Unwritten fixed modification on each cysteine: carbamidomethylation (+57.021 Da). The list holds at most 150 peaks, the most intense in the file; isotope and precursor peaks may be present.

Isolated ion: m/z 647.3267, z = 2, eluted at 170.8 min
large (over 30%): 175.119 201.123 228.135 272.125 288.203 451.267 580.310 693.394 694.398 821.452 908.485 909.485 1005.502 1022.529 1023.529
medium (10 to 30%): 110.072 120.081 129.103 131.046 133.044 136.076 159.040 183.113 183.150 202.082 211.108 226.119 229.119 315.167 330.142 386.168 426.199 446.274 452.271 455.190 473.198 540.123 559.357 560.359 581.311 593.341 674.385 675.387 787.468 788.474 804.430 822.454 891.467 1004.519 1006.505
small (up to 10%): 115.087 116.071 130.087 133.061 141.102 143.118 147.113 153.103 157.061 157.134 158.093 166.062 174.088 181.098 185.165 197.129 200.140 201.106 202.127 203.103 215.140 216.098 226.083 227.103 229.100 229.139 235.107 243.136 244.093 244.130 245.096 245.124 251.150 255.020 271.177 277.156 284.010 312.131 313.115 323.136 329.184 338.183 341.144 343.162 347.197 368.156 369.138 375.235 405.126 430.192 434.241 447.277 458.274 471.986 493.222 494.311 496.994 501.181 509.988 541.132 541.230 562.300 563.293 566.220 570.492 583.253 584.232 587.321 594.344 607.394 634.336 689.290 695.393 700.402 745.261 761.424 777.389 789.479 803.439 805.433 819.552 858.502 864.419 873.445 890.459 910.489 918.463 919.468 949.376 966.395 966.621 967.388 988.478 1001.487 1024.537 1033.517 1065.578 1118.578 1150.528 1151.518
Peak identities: 175.119: y1 +R, 288.203: y2 +L, 451.267: y3 +Y, 580.310: y4 +E, 693.394: y5 +L, 347.197: y5 2+, 821.452: y6 +Q, 908.485: y7 +S, 1022.529: y8 +N, 159.040: b1 +[Carbamyl]-D, 272.125: b2 +L, 386.168: b3 +N, 473.198: b4 +S, 158.093: y1-NH3, 271.177: y2-NH3, 434.241: y3-NH3, 562.300: y4-H2O, 803.439: y6-H2O, 804.430: y6-NH3, 1004.519: y8-H2O, 1005.502: y8-NH3, 1118.578: y9-NH3, 368.156: b3-H2O, 369.138: b3-NH3, 455.190: b4-H2O, 583.253: b5-H2O, 584.232: b5-NH3, 131.046: a1, 244.130: a2, 174.088: int. NS-CO, 200.140: int. LN-CO, 202.082: int. NS, 215.140: int. LE-CO, 216.098: int. SQ, 228.135: int. LN, 243.136: int. LE, 277.156: int. YL, 312.131: int. NSQ-H2O, 315.167: int. LNS, 329.184: int. SQL, 330.142: int. NSQ, 136.076: imm. Y, 229.139: int. LN isotope, 452.271: y3 isotope, 581.311: y4 isotope, 694.398: y5 isotope, 805.433: y6-NH3 isotope, 822.454: y6 isotope, 909.485: y7 isotope, 910.489: y7 2nd isotope, 1006.505: y8-NH3 isotope, 1023.529: y8 isotope, 1024.537: y8 2nd isotope
Call: [Carbamyl]-DLNSQLEYLR (99%)
Molecular formula: C55H88N16O20
Precursor error: +2.1 ppm
Protein's organism: Homo sapiens
Order not shown by the fragments: none

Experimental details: Source organism: Homo sapiens. Conditions of this sample: strain: HEK293T; material: cells; method: Q Exactive, data-dependent MS/MS. Digestion of the proteins employed trypsin. Dissociation method: HCD.